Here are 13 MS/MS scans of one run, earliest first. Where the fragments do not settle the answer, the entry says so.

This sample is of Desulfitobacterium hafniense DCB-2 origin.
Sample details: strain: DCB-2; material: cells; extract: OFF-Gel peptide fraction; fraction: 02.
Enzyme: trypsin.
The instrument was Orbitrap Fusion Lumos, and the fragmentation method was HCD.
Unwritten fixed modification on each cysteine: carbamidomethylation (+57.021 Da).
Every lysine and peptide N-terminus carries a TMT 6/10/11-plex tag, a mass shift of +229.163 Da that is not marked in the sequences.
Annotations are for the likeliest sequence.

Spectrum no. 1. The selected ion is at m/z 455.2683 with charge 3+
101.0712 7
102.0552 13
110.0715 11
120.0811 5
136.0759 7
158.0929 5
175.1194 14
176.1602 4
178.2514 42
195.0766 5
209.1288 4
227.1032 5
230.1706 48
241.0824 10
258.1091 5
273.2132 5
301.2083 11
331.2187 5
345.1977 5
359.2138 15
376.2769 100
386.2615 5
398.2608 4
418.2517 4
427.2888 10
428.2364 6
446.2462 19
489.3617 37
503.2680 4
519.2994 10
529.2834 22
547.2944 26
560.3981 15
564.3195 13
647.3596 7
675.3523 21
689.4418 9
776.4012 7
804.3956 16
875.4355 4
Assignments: 376.2769: y1, 489.3617: y2, 560.3981: y3, 689.4418: y4, 359.2138: b1, 446.2462: b2, 547.2944: b3, 675.3523: b4, 804.3956: b5, 875.4355: b6, 428.2364: b2-H2O, 529.2834: b3-H2O, 331.2187: a1, 418.2517: a2, 519.2994: a3, 647.3596: a4, 776.4012: a5, 258.1091: int(QE), 101.0712: imm. Q, 102.0552: imm. E, 230.1706: intact tag
Possible sequences:
1. ESTQEAIK | 99%
Precursor error: +5.1 ppm
Backbone bonds with an ion: 7 of 7

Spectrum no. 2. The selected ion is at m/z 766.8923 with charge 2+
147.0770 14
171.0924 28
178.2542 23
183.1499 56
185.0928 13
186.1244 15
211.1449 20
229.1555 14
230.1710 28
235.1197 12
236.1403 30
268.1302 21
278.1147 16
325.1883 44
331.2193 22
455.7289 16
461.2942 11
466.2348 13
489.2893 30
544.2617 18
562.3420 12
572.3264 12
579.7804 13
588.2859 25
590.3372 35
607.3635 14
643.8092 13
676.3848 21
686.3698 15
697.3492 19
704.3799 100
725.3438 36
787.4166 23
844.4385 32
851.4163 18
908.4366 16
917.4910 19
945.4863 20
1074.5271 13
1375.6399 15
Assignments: 331.2193: a1, 230.1710: intact tag
Possible sequences:
1. EAQAMEALGNNR | 60%

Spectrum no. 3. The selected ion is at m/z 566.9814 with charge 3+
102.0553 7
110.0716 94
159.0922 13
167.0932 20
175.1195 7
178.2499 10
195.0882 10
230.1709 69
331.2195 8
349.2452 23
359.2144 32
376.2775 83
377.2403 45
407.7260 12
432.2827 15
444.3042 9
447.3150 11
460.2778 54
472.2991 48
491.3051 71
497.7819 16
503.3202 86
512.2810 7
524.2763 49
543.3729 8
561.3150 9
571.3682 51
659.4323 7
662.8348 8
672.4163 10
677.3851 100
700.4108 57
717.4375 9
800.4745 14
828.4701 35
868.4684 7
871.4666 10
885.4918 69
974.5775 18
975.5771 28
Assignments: 376.2775: y1, 491.3051: y2, 677.3851: y3, 407.7260: y4++, 871.4666: y5, 359.2144: b1, 472.2991: b2, 571.3682: b3, 700.4108: b4, 828.4701: b5, 885.4918: b6, 868.4684: b6-NH3, 331.2195: a1, 444.3042: a2, 543.3729: a3, 672.4163: a4, 800.4745: a5, 167.0932: int(GH-CO), 195.0882: int(GH), 102.0553: imm. E, 110.0716: imm. H, 159.0922: imm. W, 230.1709: intact tag
Possible sequences:
1. ELVEQGHWDK | 99%
Precursor error: +4.8 ppm
Backbone bonds with an ion: 9 of 9

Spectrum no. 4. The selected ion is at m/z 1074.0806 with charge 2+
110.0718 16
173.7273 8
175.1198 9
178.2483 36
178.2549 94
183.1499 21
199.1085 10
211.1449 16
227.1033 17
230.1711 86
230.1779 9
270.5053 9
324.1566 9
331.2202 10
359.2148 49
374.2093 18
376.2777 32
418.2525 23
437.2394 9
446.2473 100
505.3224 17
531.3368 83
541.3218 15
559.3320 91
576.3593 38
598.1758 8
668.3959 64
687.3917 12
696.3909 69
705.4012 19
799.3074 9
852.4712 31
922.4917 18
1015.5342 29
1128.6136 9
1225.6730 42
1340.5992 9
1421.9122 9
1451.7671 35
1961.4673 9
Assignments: 376.2777: y1, 505.3224: y2, 576.3593: y3, 705.4012: y4, 852.4712: y5, 1015.5342: y6, 1128.6136: y7, 1225.6730: y8, 1451.7671: y10, 359.2148: b1, 446.2473: b2, 559.3320: b3, 696.3909: b4, 922.4917: b6, 687.3917: y4-H2O, 541.3218: b3-H2O, 331.2202: a1, 418.2525: a2, 531.3368: a3, 668.3959: a4, 183.1499: int(PI-CO), 199.1085: int(PE-CO), 211.1449: int(PI), 227.1033: int(PE), 324.1566: int(PEP), 374.2093: int(PIY), 437.2394: int(PEPI), 110.0718: imm. H, 230.1711: intact tag
Possible sequences:
1. ESLHPEPIYFEAEK | 99%
Precursor error: +5.3 ppm
Backbone bonds with an ion: 12 of 13

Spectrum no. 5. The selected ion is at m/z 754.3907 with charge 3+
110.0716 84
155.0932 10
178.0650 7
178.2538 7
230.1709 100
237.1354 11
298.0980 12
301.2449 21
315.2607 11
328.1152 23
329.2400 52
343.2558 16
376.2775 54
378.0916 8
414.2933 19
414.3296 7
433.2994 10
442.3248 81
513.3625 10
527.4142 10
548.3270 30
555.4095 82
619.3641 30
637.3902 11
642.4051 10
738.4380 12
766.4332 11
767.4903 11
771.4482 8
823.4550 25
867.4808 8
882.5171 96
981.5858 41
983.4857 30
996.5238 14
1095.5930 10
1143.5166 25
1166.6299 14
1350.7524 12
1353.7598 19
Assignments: 376.2775: y1, 548.3270: y3, 619.3641: y4, 766.4332: y5, 823.4550: y6, 983.4857: y7, 1143.5166: y8, 329.2400: b1, 442.3248: b2, 555.4095: b3, 767.4903: b5, 882.5171: b6, 981.5858: b7, 301.2449: a1, 414.3296: a2, 527.4142: a3, 237.1354: int(VH), 298.0980: int(HC), 328.1152: int(PDD), 378.0916: int(CCG), 110.0716: imm. H, 230.1709: intact tag
Possible sequences:
1. VIIPDDVHCCGFAGDK | 99%
Precursor error: +5.2 ppm
Backbone bonds with an ion: 13 of 15

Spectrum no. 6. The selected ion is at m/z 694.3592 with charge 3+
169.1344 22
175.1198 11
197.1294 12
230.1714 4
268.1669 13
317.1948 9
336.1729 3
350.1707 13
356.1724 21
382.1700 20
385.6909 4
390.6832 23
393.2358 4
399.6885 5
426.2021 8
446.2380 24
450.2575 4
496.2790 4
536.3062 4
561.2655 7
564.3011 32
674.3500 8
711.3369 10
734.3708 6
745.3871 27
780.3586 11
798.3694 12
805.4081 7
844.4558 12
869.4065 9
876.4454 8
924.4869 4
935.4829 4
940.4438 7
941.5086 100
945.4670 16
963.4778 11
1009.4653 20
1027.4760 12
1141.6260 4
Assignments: 175.1198: y1, 317.1948: y3, 446.2380: y4, 561.2655: y5, 674.3500: y6, 745.3871: y7, 844.4558: y8, 941.5086: y9, 1141.6260: y11, 393.2358: b1, 450.2575: b2, 564.3011: b3, 711.3369: b4, 798.3694: b5, 869.4065: b6, 940.4438: b7, 1027.4760: b8, 924.4869: y9-NH3, 734.3708: b5-CH4SO, 780.3586: b5-H2O, 805.4081: b6-CH4SO, 876.4454: b7-CH4SO, 963.4778: b8-CH4SO, 1009.4653: b8-H2O, 536.3062: a3, 169.1344: int(PV-CO), 197.1294: int(PV), 268.1669: int(PVA), 496.2790: int(PVALD), 230.1714: intact tag
Possible sequences:
1. YGNM[Oxidation]SAASIPVALDEAAR | 99%
Precursor error: +4.6 ppm
Backbone bonds with an ion: 16 of 17

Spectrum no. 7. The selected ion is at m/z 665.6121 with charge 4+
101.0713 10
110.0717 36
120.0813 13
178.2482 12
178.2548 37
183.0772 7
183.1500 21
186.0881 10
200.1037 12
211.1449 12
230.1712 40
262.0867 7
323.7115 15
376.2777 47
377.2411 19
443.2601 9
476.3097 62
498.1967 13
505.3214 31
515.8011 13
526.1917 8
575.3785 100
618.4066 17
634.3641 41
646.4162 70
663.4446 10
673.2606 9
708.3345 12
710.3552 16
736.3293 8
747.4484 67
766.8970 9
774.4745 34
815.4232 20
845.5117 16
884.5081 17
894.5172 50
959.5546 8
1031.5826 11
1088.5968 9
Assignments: 376.2777: y1, 505.3214: y2, 634.3641: y3, 747.4484: y4, 894.5172: y5, 1031.5826: y6, 1088.5968: y7, 710.3552: y10++, 766.8970: y11++, 815.4232: y12++, 377.2411: b1, 476.3097: b2, 575.3785: b3, 646.4162: b4, 774.4745: b5, 845.5117: b6, 959.5546: b7, 183.1500: int(PL-CO), 186.0881: int(AN), 200.1037: int(AQ), 211.1449: int(PL), 101.0713: imm. Q, 110.0717: imm. H, 120.0813: imm. F, 230.1712: intact tag
Possible sequences:
1. FVVAQANAPLTDDGHFIEEK | 99%
Precursor error: +5.0 ppm
Backbone bonds with an ion: 17 of 19

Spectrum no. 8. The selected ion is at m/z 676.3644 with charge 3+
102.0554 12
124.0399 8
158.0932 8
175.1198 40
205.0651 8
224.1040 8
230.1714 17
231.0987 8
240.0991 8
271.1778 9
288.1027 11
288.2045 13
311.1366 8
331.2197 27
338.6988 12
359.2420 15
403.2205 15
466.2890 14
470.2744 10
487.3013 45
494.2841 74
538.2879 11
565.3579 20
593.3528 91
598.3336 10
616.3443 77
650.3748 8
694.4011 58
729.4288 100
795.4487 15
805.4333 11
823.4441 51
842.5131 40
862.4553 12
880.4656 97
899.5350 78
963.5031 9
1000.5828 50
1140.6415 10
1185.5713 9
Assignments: 175.1198: y1, 288.2045: y2, 359.2420: y3, 487.3013: y4, 616.3443: y5, 729.4288: y6, 842.5131: y7, 899.5350: y8, 1000.5828: y9, 331.2197: b1, 494.2841: b2, 593.3528: b3, 694.4011: b4, 823.4441: b5, 880.4656: b6, 1185.5713: b9, 158.0932: y1-NH3, 271.1778: y2-NH3, 470.2744: y4-NH3, 598.3336: y5-H2O, 1140.6415: y11-CH4SO, 805.4333: b5-H2O, 862.4553: b6-H2O, 963.5031: b7-CH4SO, 466.2890: a2, 565.3579: a3, 795.4487: a5, 205.0651: int(GM[Oxidation]), 231.0987: int(TE), 102.0554: imm. E, 230.1714: intact tag
Possible sequences:
1. TYVTEGM[Oxidation]TGLLEQALR | 99%
Precursor error: +5.2 ppm
Backbone bonds with an ion: 15 of 15

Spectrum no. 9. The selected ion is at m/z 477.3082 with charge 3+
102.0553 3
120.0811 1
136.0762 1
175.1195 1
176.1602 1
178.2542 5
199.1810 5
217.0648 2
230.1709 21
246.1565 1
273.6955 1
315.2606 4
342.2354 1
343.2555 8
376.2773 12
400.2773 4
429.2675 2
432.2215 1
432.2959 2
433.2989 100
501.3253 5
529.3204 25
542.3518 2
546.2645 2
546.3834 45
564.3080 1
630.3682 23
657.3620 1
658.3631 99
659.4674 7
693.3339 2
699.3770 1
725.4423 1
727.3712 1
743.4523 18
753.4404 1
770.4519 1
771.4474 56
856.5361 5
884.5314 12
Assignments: 376.2773: y1, 433.2989: y2, 546.3834: y3, 273.6955: y3++, 659.4674: y4, 343.2555: b1, 400.2773: b2, 529.3204: b3, 658.3631: b4, 771.4474: b5, 884.5314: b6, 753.4404: b5-H2O, 315.2606: a1, 501.3253: a3, 630.3682: a4, 743.4523: a5, 856.5361: a6, 102.0553: imm. E, 230.1709: intact tag
Possible sequences:
1. LGEELLLGK | 99%
Precursor error: +4.9 ppm
Backbone bonds with an ion: 8 of 8

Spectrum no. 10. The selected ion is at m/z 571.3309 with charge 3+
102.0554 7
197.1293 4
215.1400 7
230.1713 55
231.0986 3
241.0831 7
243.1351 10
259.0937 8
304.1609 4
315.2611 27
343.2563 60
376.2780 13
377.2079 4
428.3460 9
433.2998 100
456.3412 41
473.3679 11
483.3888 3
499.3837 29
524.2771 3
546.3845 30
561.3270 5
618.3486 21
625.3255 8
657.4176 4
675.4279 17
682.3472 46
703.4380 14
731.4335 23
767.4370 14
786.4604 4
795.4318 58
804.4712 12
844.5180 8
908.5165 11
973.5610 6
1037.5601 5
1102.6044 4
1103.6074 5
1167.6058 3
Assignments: 376.2780: y1, 433.2998: y2, 546.3845: y3, 675.4279: y4, 804.4712: y5, 377.2079: b1, 524.2771: b2, 625.3255: b3, 682.3472: b4, 795.4318: b5, 908.5165: b6, 1037.5601: b7, 657.4176: y4-H2O, 786.4604: y5-H2O, 561.3270: b3-CH4SO, 618.3486: b4-CH4SO, 731.4335: b5-CH4SO, 844.5180: b6-CH4SO, 973.5610: b7-CH4SO, 1102.6044: b8-CH4SO, 767.4370: a5, 215.1400: int(IE-CO), 231.0986: int(EE-CO), 241.0831: int(EE-H2O), 243.1351: int(IE), 259.0937: int(EE), 102.0554: imm. E, 230.1713: intact tag, 1103.6074: b8-CH4SO 13C
Possible sequences:
1. M[Oxidation]FTGIIEELGK | 99%
Precursor error: +4.5 ppm
Backbone bonds with an ion: 10 of 10

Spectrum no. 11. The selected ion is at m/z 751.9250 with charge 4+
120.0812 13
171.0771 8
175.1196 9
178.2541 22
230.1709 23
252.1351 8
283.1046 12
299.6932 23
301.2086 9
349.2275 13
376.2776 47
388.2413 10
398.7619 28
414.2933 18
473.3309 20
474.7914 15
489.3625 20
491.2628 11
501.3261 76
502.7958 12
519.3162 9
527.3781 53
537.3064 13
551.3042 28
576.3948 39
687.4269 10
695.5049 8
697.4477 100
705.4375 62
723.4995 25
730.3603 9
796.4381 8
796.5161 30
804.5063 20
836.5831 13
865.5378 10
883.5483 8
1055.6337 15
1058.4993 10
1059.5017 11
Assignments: 376.2776: y1, 489.3625: y2, 576.3948: y3, 705.4375: y4, 804.5063: y5, 388.2413: b2, 501.3261: b3, 697.4477: b5, 796.5161: b6, 883.5483: b7, 1055.6337: b9, 687.4269: y4-H2O, 865.5378: b7-H2O, 473.3309: a3, 120.0812: imm. F, 230.1709: intact tag
Possible sequences:
1. TGIPVVSTAIQGNLFEENTVESLK | 90%
Precursor error: +5.8 ppm
Backbone bonds with an ion: 11 of 23

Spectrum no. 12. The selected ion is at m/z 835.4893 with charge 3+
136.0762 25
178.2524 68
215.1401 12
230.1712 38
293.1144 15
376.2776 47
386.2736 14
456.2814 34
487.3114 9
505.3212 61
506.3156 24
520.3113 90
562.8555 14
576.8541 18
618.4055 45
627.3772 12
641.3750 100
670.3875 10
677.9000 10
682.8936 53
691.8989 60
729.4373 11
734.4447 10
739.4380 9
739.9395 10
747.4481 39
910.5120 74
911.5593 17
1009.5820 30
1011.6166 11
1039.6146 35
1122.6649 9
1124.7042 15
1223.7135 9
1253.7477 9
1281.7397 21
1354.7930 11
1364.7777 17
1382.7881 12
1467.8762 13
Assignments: 376.2776: y1, 505.3212: y2, 618.4055: y3, 747.4481: y4, 910.5120: y5, 1009.5820: y6, 1122.6649: y7, 1223.7135: y8, 386.2736: b1, 911.5593: b6, 456.2814: b6++, 1039.6146: b7, 520.3113: b7++, 576.8541: b8++, 1281.7397: b9, 641.3750: b9++, 1382.7881: b10, 691.8989: b10++, 487.3114: y2-H2O, 729.4373: y4-H2O, 1364.7777: b10-H2O, 682.8936: b10-H2O++, 739.4380: b11-H2O++, 1011.6166: a7, 1253.7477: a9, 1354.7930: a10, 215.1401: int(TL), 293.1144: int(YE), 136.0762: imm. Y, 230.1712: intact tag, 739.9395: b11-H2O++ 13C
Possible sequences:
1. RPVSIEQIETLVYEIEK | 99%
Precursor error: +6.3 ppm
Backbone bonds with an ion: 12 of 16

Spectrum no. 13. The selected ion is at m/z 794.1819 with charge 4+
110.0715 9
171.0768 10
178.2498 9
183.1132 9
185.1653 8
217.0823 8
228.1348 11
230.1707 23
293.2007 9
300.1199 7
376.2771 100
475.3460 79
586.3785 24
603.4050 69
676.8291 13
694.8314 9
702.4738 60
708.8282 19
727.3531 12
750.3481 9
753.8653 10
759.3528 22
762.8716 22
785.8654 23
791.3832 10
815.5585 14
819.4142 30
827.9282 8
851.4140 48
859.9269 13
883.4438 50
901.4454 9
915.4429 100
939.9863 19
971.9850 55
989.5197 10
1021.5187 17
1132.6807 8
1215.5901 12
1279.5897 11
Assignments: 376.2771: y1, 475.3460: y2, 603.4050: y3, 702.4738: y4, 815.5585: y5, 1132.6807: y8, 791.3832: b5, 1279.5897: b9, 708.8282: b10++, 759.3528: b11++, 851.4140: b13++, 915.4429: b14++, 971.9850: b15++, 1021.5187: b16++, 586.3785: y3-NH3, 1215.5901: b9-CH4SO, 750.3481: b11-H2O++, 785.8654: b12-H2O++, 217.0823: int(SE), 228.1348: int(VQ), 110.0715: imm. H, 230.1707: intact tag
Possible sequences:
1. LGM[Oxidation]EDNNM[Oxidation]LHTALQLVTSEIVQVK | 99%
Precursor error: +3.4 ppm
Backbone bonds with an ion: 13 of 23